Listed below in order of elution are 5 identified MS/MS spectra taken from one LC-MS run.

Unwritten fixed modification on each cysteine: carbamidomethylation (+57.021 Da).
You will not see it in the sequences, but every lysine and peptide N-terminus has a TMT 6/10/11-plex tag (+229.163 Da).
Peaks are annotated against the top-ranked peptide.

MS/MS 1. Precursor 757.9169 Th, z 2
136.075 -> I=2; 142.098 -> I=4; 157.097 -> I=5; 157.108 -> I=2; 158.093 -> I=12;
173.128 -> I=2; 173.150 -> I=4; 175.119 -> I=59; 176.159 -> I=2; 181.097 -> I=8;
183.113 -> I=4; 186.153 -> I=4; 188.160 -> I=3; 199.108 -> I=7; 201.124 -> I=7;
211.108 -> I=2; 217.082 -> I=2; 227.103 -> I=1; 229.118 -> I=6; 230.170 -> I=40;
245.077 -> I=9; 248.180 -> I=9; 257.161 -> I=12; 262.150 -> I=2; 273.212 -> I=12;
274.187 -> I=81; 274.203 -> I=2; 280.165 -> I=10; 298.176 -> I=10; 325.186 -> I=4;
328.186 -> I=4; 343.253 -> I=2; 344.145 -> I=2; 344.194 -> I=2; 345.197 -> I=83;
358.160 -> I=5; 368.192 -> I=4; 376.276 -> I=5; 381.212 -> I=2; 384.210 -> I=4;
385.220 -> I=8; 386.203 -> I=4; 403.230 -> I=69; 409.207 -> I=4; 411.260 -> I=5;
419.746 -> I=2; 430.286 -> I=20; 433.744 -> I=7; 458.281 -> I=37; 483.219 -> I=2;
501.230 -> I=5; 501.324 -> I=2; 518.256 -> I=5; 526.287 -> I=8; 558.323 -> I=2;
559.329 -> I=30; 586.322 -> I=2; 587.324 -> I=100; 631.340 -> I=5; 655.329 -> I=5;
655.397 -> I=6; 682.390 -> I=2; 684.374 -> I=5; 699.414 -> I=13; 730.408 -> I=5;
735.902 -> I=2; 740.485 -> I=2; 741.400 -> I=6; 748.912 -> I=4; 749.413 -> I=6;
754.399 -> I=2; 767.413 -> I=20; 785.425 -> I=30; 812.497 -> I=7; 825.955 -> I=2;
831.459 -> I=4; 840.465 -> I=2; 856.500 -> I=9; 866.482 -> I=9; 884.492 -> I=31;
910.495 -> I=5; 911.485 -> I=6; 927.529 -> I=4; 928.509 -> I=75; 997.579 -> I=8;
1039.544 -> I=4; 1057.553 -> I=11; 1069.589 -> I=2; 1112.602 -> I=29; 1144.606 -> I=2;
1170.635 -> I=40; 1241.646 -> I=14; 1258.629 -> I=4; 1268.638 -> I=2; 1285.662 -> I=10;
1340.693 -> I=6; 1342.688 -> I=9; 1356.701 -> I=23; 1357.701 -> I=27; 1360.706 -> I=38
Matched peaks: 175.119 is y(1) | 274.187 is y(2) | 403.230 is y(3) | 518.256 is y(4) | 631.340 is y(5) | 730.408 is y(6) | 831.459 is y(7) | 928.509 is y(8) | 1057.553 is y(9) | 1170.635 is y(10) | 345.197 is b(1) | 458.281 is b(2) | 587.324 is b(3) | 684.374 is b(4) | 785.425 is b(5) | 884.492 is b(6) | 997.579 is b(7) | 1112.602 is b(8) | 1241.646 is b(9) | 157.108 is y(1)-H2O | 158.093 is y(1)-NH3 | 257.161 is y(2)-NH3 | 385.220 is y(3)-H2O | 386.203 is y(3)-NH3 | 501.230 is y(4)-NH3 | 910.495 is y(8)-H2O | 911.485 is y(8)-NH3 | 1039.544 is y(9)-H2O | 767.413 is b(5)-H2O | 866.482 is b(6)-H2O | 430.286 is a(2) | 559.329 is a(3) | 856.500 is a(6) | 748.912 is precursor-H2O++ | 173.128 is internal-TV-CO | 181.097 is internal-PT-H2O | 183.113 is internal-TV-H2O | 199.108 is internal-PT | 201.124 is internal-TV | 217.082 is internal-DE-CO | 227.103 is internal-EP | 229.118 is internal-ID | 245.077 is internal-DE | 280.165 is internal-PTV-H2O | 298.176 is internal-PTV | 328.186 is internal-VID | 344.145 is internal-DEV | 358.160 is internal-IDE | 411.260 is internal-PTVI | 526.287 is internal-PTVID | 655.329 is internal-PTVIDE | 230.170 is tag ion | 749.413 is precursor-H2O++ 13C
Candidate peptides:
1) DLEPTVIDEVR (secure, 99%)

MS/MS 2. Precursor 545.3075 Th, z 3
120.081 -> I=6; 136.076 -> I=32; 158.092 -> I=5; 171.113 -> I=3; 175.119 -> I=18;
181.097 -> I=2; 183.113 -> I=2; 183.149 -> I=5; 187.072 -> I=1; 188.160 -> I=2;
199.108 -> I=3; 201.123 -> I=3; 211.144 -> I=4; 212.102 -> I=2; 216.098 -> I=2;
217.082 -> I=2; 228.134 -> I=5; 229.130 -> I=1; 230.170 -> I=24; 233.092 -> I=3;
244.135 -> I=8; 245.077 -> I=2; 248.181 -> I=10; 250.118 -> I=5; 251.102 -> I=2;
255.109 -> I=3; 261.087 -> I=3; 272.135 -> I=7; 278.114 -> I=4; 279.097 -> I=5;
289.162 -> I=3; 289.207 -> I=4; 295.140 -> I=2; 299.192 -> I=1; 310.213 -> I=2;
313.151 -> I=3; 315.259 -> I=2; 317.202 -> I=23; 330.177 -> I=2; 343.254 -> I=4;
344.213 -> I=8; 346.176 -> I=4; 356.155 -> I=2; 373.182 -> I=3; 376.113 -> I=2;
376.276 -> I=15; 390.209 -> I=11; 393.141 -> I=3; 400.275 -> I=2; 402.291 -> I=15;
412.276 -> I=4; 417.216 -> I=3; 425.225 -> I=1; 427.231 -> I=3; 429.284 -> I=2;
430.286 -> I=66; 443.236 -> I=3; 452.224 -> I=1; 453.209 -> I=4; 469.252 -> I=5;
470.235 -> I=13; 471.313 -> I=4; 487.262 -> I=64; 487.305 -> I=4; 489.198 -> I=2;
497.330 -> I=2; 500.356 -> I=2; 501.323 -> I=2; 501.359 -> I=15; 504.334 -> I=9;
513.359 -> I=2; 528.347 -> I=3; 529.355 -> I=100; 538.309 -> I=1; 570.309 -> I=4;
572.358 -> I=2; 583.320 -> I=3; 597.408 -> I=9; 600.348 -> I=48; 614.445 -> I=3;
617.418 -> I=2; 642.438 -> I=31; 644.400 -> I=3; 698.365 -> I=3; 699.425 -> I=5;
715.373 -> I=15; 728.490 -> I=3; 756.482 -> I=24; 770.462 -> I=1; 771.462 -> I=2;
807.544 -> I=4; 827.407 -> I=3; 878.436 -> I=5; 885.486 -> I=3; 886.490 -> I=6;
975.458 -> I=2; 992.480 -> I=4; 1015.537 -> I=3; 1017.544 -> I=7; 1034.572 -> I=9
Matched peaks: 175.119 is y(1) | 289.162 is y(2) | 390.209 is y(3) | 487.262 is y(4) | 244.135 is y(4)++ | 600.348 is y(5) | 715.373 is y(6) | 878.436 is y(7) | 992.480 is y(8) | 317.202 is b(1) | 430.286 is b(2) | 529.355 is b(3) | 642.438 is b(4) | 756.482 is b(5) | 1034.572 is b(7) | 158.092 is y(1)-NH3 | 272.135 is y(2)-NH3 | 373.182 is y(3)-NH3 | 469.252 is y(4)-H2O | 470.235 is y(4)-NH3 | 583.320 is y(5)-NH3 | 975.458 is y(8)-NH3 | 412.276 is b(2)-H2O | 1017.544 is b(7)-NH3 | 289.207 is a(1) | 402.291 is a(2) | 501.359 is a(3) | 614.445 is a(4) | 728.490 is a(5) | 171.113 is internal-PT-CO | 181.097 is internal-PT-H2O | 183.149 is internal-LP-CO | 199.108 is internal-PT | 211.144 is internal-LP | 216.098 is internal-TN | 228.134 is internal-IN | 250.118 is internal-NY-CO | 251.102 is internal-YD-CO | 278.114 is internal-NY | 279.097 is internal-YD | 295.140 is internal-PTN-H2O | 313.151 is internal-PTN | 393.141 is internal-NYD | 136.076 is immonium Y | 230.170 is tag ion
Candidate peptides:
1) SLVINYDLPTNR (secure, 99%)

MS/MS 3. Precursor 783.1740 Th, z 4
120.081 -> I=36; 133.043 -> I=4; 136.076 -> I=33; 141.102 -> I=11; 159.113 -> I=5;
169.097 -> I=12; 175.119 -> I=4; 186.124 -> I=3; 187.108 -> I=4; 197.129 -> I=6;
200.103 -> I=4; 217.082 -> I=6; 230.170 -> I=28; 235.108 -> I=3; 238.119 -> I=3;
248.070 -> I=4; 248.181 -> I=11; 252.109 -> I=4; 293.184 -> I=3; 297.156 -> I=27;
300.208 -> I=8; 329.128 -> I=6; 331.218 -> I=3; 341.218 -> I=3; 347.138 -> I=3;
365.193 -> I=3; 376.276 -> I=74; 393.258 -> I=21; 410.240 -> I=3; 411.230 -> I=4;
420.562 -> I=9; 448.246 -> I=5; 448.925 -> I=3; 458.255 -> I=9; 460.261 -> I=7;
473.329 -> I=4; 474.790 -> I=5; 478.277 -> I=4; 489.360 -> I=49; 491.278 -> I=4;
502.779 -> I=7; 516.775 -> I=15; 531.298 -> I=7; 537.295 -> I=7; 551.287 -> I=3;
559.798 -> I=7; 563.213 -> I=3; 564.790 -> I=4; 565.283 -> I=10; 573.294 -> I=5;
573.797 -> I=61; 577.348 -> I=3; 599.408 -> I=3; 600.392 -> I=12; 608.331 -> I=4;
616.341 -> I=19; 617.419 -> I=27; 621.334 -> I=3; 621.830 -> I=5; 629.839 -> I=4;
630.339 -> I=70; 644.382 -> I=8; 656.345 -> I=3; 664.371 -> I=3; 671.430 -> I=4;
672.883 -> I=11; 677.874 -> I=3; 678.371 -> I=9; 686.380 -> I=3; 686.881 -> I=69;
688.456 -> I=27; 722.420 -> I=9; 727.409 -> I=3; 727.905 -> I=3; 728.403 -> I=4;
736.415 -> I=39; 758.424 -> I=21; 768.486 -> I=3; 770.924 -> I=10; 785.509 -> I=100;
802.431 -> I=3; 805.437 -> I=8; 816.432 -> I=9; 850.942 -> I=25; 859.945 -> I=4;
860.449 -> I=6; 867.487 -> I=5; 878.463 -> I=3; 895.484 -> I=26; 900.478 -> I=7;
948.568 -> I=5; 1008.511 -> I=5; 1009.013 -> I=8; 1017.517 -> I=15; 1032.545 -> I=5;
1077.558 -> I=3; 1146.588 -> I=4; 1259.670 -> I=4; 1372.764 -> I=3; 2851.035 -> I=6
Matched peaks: 376.276 is y(1) | 489.360 is y(2) | 617.419 is y(3) | 688.456 is y(4) | 785.509 is y(5) | 393.258 is y(5)++ | 948.568 is y(6) | 474.790 is y(6)++ | 331.218 is b(1) | 460.261 is b(2) | 531.298 is b(3) | 644.382 is b(4) | 758.424 is b(5) | 895.484 is b(6) | 448.246 is b(6)++ | 1032.545 is b(7) | 516.775 is b(7)++ | 1146.588 is b(8) | 573.797 is b(8)++ | 1259.670 is b(9) | 630.339 is b(9)++ | 420.562 is b(9)+++ | 1372.764 is b(10) | 686.881 is b(10)++ | 458.255 is b(10)+++ | 736.415 is b(11)++ | 491.278 is b(11)+++ | 816.432 is b(12)++ | 859.945 is b(13)++ | 1017.517 is b(16)++ | 599.408 is y(3)-H2O | 600.392 is y(3)-NH3 | 671.430 is y(4)-NH3 | 768.486 is y(5)-NH3 | 878.463 is b(6)-NH3 | 564.790 is b(8)-H2O++ | 565.283 is b(8)-NH3++ | 621.334 is b(9)-H2O++ | 621.830 is b(9)-NH3++ | 677.874 is b(10)-H2O++ | 678.371 is b(10)-NH3++ | 727.409 is b(11)-H2O++ | 727.905 is b(11)-NH3++ | 850.942 is b(13)-H2O++ | 900.478 is b(14)-H2O++ | 1008.511 is b(16)-H2O++ | 1009.013 is b(16)-NH3++ | 867.487 is a(6) | 141.102 is internal-PA-CO | 159.113 is internal-SV-CO | 169.097 is internal-PA | 187.108 is internal-SV | 200.103 is internal-AQ | 217.082 is internal-TD | 248.070 is internal-CS | 252.109 is internal-NH | 297.156 is internal-PAQ | 329.128 is internal-VCS-H2O | 341.218 is internal-NLL | 347.138 is internal-VCS | 365.193 is internal-LNH | 410.240 is internal-PAQI | 478.277 is internal-HNLL | 120.081 is immonium F | 133.043 is immonium C(cam) | 136.076 is immonium Y | 230.170 is tag ion | 728.403 is b(11)-NH3++ 13C | 860.449 is b(13)++ 13C
Candidate peptides:
1) TEALNHHNLLVCSVTDFYPAQIK isolated at M+1 (secure, 99%)

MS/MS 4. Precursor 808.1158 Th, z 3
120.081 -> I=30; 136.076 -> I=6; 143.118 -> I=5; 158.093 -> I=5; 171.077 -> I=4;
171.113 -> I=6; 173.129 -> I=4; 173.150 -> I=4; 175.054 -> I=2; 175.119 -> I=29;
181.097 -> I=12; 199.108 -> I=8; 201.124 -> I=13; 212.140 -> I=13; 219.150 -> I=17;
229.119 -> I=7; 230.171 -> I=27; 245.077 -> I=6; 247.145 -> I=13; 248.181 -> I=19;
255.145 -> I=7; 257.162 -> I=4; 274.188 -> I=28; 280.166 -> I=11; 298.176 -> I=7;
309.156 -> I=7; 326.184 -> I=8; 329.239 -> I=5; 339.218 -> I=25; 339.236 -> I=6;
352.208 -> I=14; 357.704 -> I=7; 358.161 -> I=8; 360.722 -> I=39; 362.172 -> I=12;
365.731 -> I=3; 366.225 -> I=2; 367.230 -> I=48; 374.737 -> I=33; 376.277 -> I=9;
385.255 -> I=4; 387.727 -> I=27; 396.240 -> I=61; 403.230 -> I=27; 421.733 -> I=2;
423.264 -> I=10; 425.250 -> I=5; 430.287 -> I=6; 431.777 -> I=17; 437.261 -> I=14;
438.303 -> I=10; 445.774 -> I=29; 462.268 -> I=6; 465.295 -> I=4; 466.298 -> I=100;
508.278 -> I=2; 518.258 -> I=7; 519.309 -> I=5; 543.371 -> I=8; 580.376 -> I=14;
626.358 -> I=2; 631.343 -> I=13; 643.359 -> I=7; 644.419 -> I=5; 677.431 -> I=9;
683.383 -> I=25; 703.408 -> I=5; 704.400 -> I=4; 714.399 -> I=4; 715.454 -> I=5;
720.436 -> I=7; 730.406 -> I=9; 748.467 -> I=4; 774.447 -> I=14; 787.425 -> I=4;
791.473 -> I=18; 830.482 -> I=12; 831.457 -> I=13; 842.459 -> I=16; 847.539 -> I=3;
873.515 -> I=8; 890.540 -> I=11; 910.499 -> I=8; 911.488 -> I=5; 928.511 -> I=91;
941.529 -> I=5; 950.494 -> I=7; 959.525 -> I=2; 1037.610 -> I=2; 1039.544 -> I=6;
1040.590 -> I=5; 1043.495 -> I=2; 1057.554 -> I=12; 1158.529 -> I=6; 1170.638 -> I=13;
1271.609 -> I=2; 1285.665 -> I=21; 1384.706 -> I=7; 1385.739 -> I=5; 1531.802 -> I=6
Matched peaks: 175.119 is y(1) | 274.188 is y(2) | 403.230 is y(3) | 518.258 is y(4) | 631.343 is y(5) | 730.406 is y(6) | 831.457 is y(7) | 928.511 is y(8) | 1057.554 is y(9) | 1170.638 is y(10) | 1285.665 is y(11) | 1531.802 is y(13) | 367.230 is b(1) | 466.298 is b(2) | 158.093 is y(1)-NH3 | 257.162 is y(2)-NH3 | 910.499 is y(8)-H2O | 911.488 is y(8)-NH3 | 1039.544 is y(9)-H2O | 842.459 is y(15)-H2O++ | 339.236 is a(1) | 438.303 is a(2) | 143.118 is internal-AV-CO | 171.113 is internal-AV | 173.129 is internal-TV-CO | 181.097 is internal-PT-H2O | 199.108 is internal-PT | 201.124 is internal-TV | 219.150 is internal-VF-CO | 229.119 is internal-DL | 245.077 is internal-DE | 247.145 is internal-VF | 280.166 is internal-PTV-H2O | 298.176 is internal-PTV | 358.161 is internal-DLE | 362.172 is internal-FVD | 120.081 is immonium F | 230.171 is tag ion
Candidate peptides:
1) HVPRAVFVDLEPTVIDEVR isolated at M+2 (probable, 90%)

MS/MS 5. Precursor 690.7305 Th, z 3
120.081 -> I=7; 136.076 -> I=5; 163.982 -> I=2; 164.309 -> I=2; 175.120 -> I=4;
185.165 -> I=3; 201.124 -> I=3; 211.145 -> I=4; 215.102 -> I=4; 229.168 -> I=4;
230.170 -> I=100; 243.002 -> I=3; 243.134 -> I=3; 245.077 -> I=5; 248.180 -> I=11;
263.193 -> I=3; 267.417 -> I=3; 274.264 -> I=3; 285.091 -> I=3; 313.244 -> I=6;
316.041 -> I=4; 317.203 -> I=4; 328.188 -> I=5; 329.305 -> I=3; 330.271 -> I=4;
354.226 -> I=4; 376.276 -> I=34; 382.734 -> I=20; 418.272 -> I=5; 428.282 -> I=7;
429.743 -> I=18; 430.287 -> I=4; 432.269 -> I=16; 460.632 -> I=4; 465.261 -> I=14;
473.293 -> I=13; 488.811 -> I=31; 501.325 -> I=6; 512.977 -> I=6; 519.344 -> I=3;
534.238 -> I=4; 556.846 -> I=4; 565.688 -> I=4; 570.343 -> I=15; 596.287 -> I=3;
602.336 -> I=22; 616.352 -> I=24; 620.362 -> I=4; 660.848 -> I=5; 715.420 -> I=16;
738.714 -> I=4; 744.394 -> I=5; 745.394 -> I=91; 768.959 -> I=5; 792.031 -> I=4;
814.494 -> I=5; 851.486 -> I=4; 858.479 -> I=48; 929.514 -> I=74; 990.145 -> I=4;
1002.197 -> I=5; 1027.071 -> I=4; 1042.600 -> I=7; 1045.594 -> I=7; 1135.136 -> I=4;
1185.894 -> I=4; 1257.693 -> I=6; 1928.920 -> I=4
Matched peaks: 376.276 is y(1) | 473.293 is y(2) | 602.336 is y(3) | 715.420 is y(4) | 814.494 is y(5) | 465.261 is y(6)++ | 317.203 is b(1) | 430.287 is b(2) | 501.325 is b(3) | 616.352 is b(4) | 745.394 is b(5) | 858.479 is b(6) | 929.514 is b(7) | 1042.600 is b(8) | 215.102 is internal-VD | 243.134 is internal-EL | 245.077 is internal-DE | 328.188 is internal-LVD | 230.170 is tag ion
Candidate peptides:
1) SLADELALVDVLED[Dehydrated]K (probable, 90%)

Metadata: The sample comes from Homo sapiens. Sample details: material: lung tissue; clinical group: never-smoker lung adenocarcinoma without EGFR or ALK alteration; extract: tryptic peptides, high-pH reversed-phase fraction, global proteome; fraction: 8. Protein cleavage by trypsin. Run on Q Exactive, fragmented with HCD.